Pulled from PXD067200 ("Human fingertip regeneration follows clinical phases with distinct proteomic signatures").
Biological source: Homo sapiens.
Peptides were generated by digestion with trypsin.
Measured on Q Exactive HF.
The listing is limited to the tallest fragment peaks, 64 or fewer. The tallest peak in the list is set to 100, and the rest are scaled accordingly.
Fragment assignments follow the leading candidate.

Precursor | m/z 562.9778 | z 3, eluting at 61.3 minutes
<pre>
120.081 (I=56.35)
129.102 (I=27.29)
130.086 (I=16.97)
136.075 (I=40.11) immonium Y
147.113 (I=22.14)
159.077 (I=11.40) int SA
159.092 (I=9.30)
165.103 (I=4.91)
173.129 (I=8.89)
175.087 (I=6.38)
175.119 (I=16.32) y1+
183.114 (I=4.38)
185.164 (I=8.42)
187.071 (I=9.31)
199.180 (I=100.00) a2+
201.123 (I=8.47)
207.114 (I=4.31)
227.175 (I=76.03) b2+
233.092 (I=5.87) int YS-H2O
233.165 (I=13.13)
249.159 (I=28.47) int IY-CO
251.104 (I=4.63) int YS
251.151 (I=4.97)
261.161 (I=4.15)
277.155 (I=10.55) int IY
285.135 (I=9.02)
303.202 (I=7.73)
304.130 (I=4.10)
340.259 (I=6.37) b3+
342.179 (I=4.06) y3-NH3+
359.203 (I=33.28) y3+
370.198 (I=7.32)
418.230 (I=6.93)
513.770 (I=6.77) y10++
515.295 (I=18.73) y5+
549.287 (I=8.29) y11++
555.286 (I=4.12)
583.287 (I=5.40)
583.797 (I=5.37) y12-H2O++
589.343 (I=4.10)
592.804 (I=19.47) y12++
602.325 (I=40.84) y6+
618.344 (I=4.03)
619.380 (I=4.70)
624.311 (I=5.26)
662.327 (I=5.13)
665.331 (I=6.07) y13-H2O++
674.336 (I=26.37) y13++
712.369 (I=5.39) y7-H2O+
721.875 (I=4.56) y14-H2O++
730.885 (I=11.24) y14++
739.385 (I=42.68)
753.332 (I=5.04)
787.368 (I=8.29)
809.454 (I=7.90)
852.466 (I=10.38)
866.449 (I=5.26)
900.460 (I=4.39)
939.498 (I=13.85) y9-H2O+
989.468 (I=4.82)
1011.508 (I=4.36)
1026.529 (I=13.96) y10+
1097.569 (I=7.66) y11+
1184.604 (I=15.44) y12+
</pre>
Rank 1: LLIYSAS[Dehydrated]NLQSGVPSR
Match confidence: weak
Precursor neutral mass: 1685.912 Da